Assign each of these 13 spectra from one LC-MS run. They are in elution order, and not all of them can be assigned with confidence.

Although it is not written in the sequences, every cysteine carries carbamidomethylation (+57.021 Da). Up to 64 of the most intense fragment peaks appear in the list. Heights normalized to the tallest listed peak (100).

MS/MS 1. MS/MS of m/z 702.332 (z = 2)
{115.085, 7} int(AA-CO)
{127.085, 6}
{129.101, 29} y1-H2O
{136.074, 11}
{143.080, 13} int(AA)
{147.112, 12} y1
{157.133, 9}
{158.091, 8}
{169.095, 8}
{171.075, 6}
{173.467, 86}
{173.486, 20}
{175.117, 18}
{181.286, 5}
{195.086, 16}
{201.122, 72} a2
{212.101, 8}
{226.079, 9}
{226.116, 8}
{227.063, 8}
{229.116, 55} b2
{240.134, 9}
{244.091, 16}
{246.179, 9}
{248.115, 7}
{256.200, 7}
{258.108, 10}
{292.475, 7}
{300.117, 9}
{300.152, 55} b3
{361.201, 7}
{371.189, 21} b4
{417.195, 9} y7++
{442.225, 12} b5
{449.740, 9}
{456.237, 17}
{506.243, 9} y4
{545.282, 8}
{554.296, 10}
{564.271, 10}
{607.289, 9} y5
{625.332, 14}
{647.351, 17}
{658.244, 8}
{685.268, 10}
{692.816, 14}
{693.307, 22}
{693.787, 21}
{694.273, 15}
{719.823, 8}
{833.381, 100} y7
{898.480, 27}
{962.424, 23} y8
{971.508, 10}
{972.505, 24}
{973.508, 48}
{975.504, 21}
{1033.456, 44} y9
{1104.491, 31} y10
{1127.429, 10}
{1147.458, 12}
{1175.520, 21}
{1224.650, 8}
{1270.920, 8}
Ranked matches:
* DLAAAEPETTEEK (near certain)
Formula: C58H94N14O26

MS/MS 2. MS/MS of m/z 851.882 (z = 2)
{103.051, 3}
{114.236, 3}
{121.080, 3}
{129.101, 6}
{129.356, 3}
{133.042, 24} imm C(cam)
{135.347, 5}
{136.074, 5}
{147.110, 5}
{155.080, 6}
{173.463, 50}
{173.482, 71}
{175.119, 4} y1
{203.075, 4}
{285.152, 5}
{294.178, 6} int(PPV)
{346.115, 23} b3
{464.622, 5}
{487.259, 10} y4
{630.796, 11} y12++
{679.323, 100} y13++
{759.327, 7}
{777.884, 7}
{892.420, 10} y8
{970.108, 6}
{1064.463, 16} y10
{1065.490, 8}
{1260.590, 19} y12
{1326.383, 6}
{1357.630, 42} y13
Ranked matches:
* NACPPVGDSFGNPTNR (very likely)
Formula: C70H107N23O25S

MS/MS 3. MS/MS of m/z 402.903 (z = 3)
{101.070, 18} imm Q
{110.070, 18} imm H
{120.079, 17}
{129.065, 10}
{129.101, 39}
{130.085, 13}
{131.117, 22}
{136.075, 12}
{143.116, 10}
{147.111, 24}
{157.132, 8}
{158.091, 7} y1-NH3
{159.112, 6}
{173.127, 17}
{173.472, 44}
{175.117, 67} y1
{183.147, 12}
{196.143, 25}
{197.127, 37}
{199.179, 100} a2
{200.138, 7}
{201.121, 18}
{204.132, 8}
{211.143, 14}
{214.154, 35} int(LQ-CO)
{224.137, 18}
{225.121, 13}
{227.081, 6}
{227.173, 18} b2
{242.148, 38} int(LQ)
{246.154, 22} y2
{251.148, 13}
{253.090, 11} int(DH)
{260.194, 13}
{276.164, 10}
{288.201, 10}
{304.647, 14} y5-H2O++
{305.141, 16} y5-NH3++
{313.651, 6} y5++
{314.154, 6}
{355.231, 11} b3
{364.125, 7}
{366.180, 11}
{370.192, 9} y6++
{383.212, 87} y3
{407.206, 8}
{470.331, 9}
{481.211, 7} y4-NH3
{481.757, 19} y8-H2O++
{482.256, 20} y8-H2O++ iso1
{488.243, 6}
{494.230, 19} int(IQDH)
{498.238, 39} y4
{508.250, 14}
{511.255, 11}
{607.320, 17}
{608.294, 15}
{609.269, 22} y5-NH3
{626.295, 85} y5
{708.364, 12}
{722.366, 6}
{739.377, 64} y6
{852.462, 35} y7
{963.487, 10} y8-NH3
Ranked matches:
* LLQLIQDHAR (near certain)
Formula: C53H91N17O15

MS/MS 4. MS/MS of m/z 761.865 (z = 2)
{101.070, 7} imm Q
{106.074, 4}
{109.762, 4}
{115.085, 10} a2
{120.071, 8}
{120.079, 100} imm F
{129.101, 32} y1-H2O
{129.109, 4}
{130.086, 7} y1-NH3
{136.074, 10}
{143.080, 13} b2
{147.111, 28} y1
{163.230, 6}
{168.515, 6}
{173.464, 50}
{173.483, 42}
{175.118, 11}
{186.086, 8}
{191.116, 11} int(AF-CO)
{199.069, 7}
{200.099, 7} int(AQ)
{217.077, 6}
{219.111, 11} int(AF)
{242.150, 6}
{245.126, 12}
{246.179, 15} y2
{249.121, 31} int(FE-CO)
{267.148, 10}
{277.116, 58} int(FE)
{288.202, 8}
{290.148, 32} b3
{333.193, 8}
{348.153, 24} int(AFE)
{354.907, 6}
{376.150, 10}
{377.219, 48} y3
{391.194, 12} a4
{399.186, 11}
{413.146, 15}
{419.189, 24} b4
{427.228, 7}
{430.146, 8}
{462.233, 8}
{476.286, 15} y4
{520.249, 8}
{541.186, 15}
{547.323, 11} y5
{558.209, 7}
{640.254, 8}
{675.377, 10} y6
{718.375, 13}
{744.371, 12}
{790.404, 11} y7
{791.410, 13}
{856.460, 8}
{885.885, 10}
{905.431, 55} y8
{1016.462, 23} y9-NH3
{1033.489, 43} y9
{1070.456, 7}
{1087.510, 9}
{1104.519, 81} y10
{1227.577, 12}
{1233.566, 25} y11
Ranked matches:
* AAFEAQDDQAVMVK (near certain)
Formula: C65H103N17O23S

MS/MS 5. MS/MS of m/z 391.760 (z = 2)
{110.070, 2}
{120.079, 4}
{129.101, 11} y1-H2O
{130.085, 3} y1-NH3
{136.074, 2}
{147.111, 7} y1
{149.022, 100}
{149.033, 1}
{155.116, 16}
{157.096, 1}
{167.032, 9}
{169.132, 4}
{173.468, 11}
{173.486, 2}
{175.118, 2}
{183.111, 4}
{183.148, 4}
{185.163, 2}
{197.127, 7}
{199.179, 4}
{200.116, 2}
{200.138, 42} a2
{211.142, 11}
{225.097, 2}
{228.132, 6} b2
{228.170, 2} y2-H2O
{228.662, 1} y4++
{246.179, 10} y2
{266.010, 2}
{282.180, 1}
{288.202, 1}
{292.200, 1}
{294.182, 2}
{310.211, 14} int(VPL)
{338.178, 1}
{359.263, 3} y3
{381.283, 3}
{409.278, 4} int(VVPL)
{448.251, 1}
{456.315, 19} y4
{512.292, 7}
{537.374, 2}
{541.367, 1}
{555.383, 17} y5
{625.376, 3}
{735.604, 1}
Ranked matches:
* QVVPLVK (toss-up)
* INVPLVK (long shot)
Another sequence also explains some of the peaks.

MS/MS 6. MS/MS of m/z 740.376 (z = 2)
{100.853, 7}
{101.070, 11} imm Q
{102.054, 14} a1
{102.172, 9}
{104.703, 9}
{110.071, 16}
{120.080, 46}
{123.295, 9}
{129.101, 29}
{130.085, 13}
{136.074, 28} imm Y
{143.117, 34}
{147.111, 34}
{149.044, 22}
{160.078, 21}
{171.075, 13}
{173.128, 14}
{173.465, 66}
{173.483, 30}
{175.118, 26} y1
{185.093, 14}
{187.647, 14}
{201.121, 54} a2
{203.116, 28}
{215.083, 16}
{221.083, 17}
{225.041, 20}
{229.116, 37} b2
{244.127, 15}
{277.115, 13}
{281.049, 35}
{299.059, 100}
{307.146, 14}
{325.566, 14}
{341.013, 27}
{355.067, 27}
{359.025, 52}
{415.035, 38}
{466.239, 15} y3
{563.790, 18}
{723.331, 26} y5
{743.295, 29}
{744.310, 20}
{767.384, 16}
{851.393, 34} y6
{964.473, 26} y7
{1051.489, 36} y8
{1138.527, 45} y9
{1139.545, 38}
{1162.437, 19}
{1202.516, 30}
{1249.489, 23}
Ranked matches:
* EVLSSLQQEYQR (near certain)
Formula: C63H102N18O23

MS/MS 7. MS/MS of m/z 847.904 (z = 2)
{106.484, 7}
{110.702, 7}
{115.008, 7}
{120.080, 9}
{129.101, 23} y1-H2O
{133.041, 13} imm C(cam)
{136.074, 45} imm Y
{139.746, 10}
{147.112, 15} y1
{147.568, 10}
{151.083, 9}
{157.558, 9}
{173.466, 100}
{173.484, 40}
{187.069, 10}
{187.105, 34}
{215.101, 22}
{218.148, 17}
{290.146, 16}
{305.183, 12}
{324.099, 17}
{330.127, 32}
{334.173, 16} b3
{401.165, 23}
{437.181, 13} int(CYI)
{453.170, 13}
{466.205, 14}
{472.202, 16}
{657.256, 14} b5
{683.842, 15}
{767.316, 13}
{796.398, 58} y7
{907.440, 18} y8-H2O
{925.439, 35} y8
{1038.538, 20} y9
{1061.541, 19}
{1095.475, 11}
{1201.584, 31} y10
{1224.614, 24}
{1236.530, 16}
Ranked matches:
* LGYCYIEPAAHSWK (very likely)
Formula: C79H111N19O21S
Probably mixed in: DVDAAYMNKVELEAK [z=2] - b2 215.10, y2 218.15, b3 330.13, b4 401.17, b5 472.20, y10 1224.61

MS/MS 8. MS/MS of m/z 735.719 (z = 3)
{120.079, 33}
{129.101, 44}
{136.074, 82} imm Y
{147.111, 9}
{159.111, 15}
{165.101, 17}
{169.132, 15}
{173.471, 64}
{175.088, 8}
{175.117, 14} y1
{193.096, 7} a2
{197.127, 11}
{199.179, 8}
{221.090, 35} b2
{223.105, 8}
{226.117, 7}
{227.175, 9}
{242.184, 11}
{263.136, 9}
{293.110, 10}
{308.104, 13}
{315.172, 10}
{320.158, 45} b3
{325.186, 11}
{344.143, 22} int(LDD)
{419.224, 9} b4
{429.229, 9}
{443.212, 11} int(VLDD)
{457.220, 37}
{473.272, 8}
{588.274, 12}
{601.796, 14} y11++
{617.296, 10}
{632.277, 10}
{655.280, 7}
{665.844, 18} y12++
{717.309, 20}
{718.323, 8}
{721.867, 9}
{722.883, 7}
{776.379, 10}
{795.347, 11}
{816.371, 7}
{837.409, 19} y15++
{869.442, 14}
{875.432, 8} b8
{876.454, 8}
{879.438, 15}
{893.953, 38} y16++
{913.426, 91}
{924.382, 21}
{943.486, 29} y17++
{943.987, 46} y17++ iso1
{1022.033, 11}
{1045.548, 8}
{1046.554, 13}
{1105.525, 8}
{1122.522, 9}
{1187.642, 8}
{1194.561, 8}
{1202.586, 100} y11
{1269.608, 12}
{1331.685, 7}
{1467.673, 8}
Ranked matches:
* YGVVLDDIKPSSSEELQAVR (very likely)
Formula: C96H157N25O34

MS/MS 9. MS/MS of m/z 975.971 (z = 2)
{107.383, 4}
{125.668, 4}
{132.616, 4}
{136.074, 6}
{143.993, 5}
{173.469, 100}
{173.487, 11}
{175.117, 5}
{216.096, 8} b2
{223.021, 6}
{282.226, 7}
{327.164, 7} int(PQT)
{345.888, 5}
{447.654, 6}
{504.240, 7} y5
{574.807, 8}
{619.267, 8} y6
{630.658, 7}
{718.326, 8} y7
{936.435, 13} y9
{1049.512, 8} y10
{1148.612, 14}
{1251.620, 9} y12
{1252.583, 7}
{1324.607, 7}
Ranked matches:
* TNSPQTAAMLFAVDNDAGK (very likely)
Formula: C82H131N23O30S

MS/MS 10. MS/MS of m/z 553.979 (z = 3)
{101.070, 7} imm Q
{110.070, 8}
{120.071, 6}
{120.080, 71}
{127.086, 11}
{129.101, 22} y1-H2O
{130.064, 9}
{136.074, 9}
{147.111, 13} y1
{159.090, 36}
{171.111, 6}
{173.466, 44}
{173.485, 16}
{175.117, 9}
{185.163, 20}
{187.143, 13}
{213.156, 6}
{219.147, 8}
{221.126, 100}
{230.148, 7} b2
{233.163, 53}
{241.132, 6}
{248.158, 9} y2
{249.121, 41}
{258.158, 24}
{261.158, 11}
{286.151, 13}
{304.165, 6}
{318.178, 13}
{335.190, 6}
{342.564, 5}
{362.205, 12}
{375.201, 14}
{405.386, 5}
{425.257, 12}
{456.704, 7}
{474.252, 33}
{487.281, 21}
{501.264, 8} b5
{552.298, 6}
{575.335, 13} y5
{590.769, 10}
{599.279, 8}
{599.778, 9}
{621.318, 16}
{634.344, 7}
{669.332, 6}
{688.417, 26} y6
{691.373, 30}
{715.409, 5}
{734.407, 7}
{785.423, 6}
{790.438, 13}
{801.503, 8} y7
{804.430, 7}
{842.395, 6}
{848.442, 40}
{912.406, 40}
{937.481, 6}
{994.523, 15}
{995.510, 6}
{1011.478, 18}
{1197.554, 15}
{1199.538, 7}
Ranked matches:
* TKGVDEQTIIDVLTK (very likely)
Formula: C72H126N18O26
Probably mixed in: TFLVWVNEEDHLR [z=3] - y1 175.12, b2 249.12, b3 362.21, y3 425.26, y7 912.41, y8 1011.48, y9 1197.55

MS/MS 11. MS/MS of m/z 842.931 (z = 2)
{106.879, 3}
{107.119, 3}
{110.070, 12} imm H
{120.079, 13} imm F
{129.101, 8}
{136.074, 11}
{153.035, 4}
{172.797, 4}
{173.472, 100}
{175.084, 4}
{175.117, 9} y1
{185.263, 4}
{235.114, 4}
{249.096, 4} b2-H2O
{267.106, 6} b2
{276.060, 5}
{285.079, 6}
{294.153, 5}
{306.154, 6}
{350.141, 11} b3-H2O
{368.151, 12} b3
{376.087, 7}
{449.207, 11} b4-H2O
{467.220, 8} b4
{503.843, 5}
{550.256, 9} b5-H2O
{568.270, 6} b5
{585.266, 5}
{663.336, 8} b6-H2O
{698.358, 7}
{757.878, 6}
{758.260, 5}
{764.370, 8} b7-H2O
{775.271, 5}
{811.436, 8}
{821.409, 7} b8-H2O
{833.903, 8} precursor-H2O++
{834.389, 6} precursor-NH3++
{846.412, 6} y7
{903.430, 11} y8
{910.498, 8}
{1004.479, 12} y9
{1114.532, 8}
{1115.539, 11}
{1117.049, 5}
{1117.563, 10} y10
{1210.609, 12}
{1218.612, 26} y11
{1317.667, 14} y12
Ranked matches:
* (+42.01)-SHTVTLTGPSPWGFR (very likely)
Formula: C77H113N21O22

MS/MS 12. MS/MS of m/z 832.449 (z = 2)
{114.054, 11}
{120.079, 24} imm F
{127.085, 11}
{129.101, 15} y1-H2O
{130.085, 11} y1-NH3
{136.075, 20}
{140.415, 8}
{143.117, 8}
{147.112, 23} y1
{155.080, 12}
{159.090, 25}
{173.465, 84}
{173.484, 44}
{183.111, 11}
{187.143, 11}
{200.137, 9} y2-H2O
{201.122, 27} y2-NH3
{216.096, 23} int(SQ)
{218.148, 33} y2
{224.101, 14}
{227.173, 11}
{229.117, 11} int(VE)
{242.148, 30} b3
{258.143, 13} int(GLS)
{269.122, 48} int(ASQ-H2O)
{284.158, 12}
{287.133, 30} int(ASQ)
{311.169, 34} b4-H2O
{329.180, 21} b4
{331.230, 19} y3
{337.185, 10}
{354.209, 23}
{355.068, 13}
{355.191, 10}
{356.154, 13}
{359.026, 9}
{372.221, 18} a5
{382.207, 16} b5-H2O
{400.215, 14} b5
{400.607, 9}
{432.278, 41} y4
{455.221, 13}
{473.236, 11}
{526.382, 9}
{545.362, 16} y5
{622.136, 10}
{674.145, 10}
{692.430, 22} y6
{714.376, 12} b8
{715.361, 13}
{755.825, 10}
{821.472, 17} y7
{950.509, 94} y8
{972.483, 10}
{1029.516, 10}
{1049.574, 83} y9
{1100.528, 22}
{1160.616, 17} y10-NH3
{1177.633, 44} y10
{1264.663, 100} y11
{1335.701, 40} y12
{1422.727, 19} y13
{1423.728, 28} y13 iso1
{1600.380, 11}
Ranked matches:
* AGLSASQVEEFLTLAK (near certain)
Formula: C74H122N18O25

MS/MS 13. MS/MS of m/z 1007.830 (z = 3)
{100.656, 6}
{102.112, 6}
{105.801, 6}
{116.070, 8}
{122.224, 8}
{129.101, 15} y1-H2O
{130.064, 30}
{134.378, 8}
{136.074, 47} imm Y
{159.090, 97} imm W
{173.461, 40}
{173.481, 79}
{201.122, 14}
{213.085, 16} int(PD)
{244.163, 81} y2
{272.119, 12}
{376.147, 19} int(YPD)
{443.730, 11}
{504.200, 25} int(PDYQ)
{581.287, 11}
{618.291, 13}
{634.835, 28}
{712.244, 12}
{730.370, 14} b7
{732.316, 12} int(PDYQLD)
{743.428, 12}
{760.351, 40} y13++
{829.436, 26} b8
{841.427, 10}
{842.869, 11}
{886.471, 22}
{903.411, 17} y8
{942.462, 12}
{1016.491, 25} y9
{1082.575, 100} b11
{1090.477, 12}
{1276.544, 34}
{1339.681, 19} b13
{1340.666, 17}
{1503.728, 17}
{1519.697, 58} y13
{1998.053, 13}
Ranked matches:
* LPIYGGEVGPVWAYPDYQLDCVVADPK (very likely)
Formula: C141H205N31O41S

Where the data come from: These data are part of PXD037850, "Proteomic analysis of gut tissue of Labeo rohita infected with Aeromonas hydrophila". The sample was prepared from Labeo rohita. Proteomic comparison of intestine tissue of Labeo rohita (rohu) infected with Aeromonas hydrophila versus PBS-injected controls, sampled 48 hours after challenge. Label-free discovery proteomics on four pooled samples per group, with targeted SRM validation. SDS lysis, FASP trypsin digestion, C18 tip cleanup; 1 ug peptides on Easy-nLC 1200 with Orbitrap Fusion, 120 min gradient, DDA, label-free quantification. Conditions of this sample: material: intestine tissue; treatment: vehicle (PBS injection); time: 48 hours post infection. Proteolysis: trypsin. The measurements used Orbitrap Fusion as the mass spectrometer and HCD for fragmentation.